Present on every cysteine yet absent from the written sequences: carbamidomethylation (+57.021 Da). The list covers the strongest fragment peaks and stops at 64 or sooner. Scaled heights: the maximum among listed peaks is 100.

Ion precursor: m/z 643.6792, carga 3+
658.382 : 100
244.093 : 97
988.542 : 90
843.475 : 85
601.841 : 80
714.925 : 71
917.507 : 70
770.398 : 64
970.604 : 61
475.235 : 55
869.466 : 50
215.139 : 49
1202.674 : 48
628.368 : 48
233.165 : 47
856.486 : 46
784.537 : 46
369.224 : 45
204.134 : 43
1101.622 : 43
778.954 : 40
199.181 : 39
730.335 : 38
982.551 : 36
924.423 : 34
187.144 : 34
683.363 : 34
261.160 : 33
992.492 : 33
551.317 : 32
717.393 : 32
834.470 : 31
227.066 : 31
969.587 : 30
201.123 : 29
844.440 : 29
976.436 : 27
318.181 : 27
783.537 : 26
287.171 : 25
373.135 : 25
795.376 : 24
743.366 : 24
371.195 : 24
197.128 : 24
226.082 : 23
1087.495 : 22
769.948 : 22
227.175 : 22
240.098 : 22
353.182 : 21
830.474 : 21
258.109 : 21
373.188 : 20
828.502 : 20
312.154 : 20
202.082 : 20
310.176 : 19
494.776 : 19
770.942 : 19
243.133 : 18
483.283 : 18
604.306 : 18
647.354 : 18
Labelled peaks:
204.134,y2 +GK
604.306,y5 +RED
717.393,y6 +L
830.474,y7 +I
917.507,y8 +S
988.542,y9 +A
494.776,y9++
1101.622,y10 +L
551.317,y10++
1202.674,y11 +T
601.841,y11++
658.382,y12++ +L
714.925,y13++ +L
778.954,y14++ +Q
843.475,y15++ +E
244.093,b2 +N[Deamidated]Q
373.135,b3 +E
769.948,y14-H2O++
834.470,y15-H2O++
226.082,b2-H2O
227.066,b2-NH3
187.144,internal LT-CO
197.128,internal LT-H2O
199.181,internal LL-CO
201.123,internal SI
215.139,internal LT
227.175,internal LL
240.098,internal QE-H2O
258.109,internal QE
353.182,internal EQL-H2O
371.195,internal EQL
Suggested sequence: N[Deamidated]QEQLLTLASILREDGK
Probability correct: 0.55
Alternative assignments: NQ[Deamidated]EQLLTLASILREDGK (confidence 0.45)
Taxon: Homo sapiens
Precursor neutral mass: 1928.016 Da

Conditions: Sample source (organism): Homo sapiens. Sample details: run type: fraction series; material: cell lysate tryptic digest; method: 2D SCX-RP UHPLC-MS/MS, long gradients; fraction: SCX 50 mM salt step. The protein sample was treated with trypsin for digestion. Peptides were fragmented with HCD.